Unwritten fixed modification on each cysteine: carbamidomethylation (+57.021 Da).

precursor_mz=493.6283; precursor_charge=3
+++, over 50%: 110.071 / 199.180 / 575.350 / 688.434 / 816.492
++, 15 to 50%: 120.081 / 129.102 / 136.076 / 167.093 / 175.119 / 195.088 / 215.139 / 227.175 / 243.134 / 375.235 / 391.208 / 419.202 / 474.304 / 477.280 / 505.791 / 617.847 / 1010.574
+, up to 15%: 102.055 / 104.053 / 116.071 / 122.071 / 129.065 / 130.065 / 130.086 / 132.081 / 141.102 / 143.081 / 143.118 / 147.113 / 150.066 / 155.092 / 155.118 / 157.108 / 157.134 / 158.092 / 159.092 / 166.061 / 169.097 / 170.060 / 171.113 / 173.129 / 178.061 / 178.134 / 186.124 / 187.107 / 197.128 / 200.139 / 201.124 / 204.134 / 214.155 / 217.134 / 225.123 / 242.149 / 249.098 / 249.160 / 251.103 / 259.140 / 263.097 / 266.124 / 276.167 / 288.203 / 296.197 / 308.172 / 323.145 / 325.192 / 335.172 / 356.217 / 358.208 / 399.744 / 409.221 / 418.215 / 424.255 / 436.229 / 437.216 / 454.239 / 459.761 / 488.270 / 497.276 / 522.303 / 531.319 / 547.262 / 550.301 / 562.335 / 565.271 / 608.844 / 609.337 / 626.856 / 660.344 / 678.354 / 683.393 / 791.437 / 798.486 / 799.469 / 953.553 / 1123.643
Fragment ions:
mz,ion
175.119,y1
276.167,y2
375.235,y3
474.304,y4
575.350,y5
688.434,y6
816.492,y7
953.553,y8
477.280,y8^2+
1010.574,y9
505.791,y9^2+
562.335,y10^2+
626.856,y11^2+
683.393,y12^2+
227.175,b2
356.217,b3
791.437,b7
157.108,y1-H2O
158.092,y1-NH3
259.140,y2-NH3
358.208,y3-NH3
798.486,y7-H2O
799.469,y7-NH3
399.744,y7-H2O^2+
497.276,y9-NH3^2+
617.847,y11-H2O^2+
199.180,a2
143.118,internal-LG-CO
167.093,internal-GH-CO
171.113,internal-LG
173.129,internal-TV-CO
195.088,internal-GH
197.128,internal-IT-H2O
201.124,internal-TV
214.155,internal-QI-CO
215.139,internal-IT
225.123,internal-LE-H2O
242.149,internal-QI
243.134,internal-LE
266.124,internal-HQ
308.172,internal-LGH
323.145,internal-GHQ
436.229,internal-LGHQ
437.216,internal-ELGH
102.055,Imm-E
110.071,Imm-H
Matches:
1. LLELGHQITVVTR: 0.99
PTMs: none
Elemental formula: C66H115N19O19
Precursor error: +1.0 ppm
Bonds covered: 12 of 12
Protein match: Epimerase family protein YfcH (yfcH, P77775)
Precursor neutral mass: 1477.863 Da

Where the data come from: The biological source of the sample is Escherichia coli. The protease used was trypsin. The peptide ions were fragmented by HCD; the mass spectrometer was Q Exactive.